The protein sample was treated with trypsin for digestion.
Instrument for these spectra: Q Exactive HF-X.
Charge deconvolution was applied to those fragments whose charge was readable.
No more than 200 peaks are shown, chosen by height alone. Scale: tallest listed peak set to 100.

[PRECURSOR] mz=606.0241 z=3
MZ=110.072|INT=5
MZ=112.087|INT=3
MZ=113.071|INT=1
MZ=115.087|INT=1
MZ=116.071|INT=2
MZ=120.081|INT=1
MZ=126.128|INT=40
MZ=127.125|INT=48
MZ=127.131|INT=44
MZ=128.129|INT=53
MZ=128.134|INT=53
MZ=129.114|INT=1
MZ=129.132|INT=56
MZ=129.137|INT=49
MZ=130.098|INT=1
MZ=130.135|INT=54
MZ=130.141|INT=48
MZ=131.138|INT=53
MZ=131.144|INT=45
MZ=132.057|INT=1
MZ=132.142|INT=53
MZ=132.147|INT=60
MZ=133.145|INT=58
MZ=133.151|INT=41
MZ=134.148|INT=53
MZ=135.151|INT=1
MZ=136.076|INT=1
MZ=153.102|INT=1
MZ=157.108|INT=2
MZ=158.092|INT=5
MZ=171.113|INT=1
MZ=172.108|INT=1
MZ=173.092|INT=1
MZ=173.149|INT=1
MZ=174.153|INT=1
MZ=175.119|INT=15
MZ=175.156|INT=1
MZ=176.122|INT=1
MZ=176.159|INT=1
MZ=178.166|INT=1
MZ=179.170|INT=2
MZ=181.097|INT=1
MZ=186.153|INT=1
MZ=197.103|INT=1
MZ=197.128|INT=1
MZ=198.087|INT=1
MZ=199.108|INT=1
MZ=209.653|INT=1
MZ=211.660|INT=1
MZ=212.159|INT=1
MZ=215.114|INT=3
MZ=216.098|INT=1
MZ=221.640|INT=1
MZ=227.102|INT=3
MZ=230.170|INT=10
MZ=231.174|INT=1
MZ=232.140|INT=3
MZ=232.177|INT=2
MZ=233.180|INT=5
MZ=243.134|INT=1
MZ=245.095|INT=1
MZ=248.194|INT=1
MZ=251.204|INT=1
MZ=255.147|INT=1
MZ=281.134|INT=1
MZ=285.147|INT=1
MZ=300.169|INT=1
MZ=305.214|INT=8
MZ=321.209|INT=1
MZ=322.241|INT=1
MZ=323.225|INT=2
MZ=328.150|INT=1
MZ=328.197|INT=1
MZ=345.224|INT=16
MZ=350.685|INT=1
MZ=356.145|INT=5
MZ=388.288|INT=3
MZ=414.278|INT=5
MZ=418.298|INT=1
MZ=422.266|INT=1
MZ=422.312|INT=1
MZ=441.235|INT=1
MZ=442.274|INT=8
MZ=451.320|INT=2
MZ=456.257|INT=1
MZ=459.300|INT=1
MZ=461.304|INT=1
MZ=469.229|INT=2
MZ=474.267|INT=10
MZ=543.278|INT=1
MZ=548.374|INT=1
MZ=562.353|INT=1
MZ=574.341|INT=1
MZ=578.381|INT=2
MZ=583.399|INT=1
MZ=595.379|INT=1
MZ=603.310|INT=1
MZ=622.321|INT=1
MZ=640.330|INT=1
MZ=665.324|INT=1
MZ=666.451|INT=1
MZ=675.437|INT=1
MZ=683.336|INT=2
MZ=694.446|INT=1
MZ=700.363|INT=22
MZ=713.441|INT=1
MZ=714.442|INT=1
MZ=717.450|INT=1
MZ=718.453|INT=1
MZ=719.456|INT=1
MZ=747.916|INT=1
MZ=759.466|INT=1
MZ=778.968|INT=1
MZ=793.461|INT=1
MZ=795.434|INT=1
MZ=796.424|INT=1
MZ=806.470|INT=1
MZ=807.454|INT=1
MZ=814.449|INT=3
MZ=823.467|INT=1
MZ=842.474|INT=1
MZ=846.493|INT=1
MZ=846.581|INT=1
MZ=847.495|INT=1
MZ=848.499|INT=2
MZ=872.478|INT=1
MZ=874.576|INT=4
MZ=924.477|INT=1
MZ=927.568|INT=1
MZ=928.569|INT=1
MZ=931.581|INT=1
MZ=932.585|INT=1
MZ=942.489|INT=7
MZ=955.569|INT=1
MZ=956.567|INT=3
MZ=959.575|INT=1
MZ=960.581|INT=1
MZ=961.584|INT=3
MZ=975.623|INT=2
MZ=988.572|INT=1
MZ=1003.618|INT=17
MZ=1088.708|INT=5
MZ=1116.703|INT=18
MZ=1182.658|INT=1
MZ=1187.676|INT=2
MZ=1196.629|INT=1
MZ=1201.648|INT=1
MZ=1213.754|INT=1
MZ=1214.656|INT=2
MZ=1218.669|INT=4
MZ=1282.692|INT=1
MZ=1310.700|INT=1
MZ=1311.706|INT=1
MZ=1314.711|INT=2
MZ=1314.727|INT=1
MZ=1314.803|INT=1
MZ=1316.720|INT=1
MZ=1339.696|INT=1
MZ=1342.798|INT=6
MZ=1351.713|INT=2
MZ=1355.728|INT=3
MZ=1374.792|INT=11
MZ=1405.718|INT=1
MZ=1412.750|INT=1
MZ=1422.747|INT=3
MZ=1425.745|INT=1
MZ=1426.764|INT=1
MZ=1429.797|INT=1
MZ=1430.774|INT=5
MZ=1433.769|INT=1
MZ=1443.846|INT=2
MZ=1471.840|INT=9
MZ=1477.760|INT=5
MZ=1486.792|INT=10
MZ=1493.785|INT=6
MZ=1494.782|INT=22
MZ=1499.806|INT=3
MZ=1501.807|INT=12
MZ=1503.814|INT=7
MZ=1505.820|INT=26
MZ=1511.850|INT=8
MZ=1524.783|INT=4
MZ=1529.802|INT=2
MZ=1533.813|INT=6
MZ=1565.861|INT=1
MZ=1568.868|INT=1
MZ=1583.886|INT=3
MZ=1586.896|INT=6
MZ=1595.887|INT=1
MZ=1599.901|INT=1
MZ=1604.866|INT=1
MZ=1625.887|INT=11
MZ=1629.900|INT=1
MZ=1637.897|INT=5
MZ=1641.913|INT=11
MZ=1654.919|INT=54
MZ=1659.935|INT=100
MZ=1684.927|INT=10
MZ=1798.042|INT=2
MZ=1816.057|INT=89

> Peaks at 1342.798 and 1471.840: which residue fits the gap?
gap=129.042; residue=glutamate (E); residue mass=129.043

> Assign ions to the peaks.
mz,ion
175.119,y1 +R
232.140,y2 +G
345.224,y3 +L
474.267,y4 +E
603.310,y5 +E
700.363,y6 +P
350.685,y6 2+
942.489,y8 +EL
1374.792,y9 +K(tmtpro)
442.274,b1 +(tmtpro)-H
221.640,b1 2+
874.576,b2 +K(tmtpro)
1003.618,b3 +E
1116.703,b4 +L
1213.754,b5 +P
1342.798,b6 +E
1471.840,b7 +E
157.108,y1-H2O
158.092,y1-NH3
215.114,y2-NH3
328.197,y3-NH3
456.257,y4-H2O
683.336,y6-NH3
795.434,y7-H2O
796.424,y7-NH3
924.477,y8-H2O
414.278,a1
846.581,a2
975.623,a3
1088.708,a4
1314.803,a6
1443.846,a7
1816.057,parent
356.145,internal PEE
469.229,internal ELPE
675.437,internal K(tmtpro)EL
110.072,imm H
112.087,imm R-NH3
129.114,imm R
305.214,cleaved tag
126.128,tag reporter
127.125,tag reporter
127.131,tag reporter
128.129,tag reporter
128.134,tag reporter
129.132,tag reporter
129.137,tag reporter
130.135,tag reporter
130.141,tag reporter
131.138,tag reporter
131.144,tag reporter
132.142,tag reporter
132.147,tag reporter
133.145,tag reporter
133.151,tag reporter
134.148,tag reporter
135.151,tag reporter
176.122,y1 iso1

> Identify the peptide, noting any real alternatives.
(tmtpro)-HK(tmtpro)ELPEELGR [99%]

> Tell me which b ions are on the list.
b1, b2, b3, b4, b5, b6 and b7.